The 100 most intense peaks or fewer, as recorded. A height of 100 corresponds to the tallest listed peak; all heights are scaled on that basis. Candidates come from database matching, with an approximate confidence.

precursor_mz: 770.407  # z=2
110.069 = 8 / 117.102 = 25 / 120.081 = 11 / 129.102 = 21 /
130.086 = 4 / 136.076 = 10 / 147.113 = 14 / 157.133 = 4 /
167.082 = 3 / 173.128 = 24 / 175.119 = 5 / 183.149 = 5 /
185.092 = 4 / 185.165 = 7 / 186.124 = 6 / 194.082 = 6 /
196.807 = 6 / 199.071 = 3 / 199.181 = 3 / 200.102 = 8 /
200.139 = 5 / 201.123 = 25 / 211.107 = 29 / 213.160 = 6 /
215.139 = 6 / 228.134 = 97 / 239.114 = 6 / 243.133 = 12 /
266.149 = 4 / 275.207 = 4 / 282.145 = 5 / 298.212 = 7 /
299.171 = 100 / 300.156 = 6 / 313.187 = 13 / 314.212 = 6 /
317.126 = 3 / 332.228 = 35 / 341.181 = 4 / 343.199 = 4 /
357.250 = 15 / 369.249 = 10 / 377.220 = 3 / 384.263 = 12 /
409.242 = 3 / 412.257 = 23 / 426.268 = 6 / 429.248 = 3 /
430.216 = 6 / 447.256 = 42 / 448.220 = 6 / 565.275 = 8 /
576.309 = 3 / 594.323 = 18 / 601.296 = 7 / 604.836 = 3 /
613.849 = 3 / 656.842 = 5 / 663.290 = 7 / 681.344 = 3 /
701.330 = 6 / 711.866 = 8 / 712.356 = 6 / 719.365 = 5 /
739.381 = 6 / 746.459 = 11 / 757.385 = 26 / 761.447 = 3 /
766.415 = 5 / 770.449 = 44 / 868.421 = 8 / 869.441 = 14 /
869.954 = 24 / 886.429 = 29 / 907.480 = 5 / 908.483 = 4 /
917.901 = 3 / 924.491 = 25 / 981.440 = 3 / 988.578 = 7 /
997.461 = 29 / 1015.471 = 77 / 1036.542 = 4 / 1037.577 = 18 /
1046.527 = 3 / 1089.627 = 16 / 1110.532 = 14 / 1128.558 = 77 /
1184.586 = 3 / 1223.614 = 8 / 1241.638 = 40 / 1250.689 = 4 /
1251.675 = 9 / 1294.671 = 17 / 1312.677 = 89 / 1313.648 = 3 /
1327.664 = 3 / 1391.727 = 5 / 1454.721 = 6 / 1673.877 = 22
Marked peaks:
y1 +K	147.113
y2 +K	275.207
y3 +G	332.228
y4 +N(+0.98)	447.256
y5 +F	594.323
y6 +Y	757.385
y7 +E	886.429
y8 +E	1015.471
y9 +I	1128.558
y10 +L	1241.638
y11 +A	1312.677
y11 2+	656.842
b2 +VQ	228.134
b3 +A	299.171
b4 +L	412.257
y1-H2O	129.102
y1-NH3	130.086
y4-H2O	429.248
y7-H2O	868.421
y8-H2O	997.461
y11-H2O	1294.671
y12-H2O 2+	711.866
y12-NH3 2+	712.356
b2-NH3	211.107
b3-NH3	282.145
a2	200.139
a4	384.263
int. GK	186.124
int. QA	200.102
int. IE-CO	215.139
int. IE	243.133
int. ALI	298.212
int. QAL	313.187
int. QALI	426.268
int. FN(+0.98)GK	448.220
imm F	120.081
imm Y	136.076
Candidate peptides:
* VQALIEEYFN(+0.98)GKK (0.99)
Elemental formula: C71H110N16O22 | Theoretical neutral mass: 1538.7981 Da | Matched intensity: 64% | From protein: Endoplasmic reticulum chaperone BiP (SMACR_06157, A0A8S8ZYZ2) | Protein positions: 381-393 | Observed mass: 1538.799 Da

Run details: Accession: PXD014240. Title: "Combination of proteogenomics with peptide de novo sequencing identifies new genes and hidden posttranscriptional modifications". Sample species: Sordaria macrospora. Sample conditions: strain: R19027 (wild type); genotype: wild type; genome: PRJNA391581; material: mycelium; time: 7 days; medium: BMM liquid medium; method: trypsin digestion, pH 8. Proteins were cut into peptides with trypsin.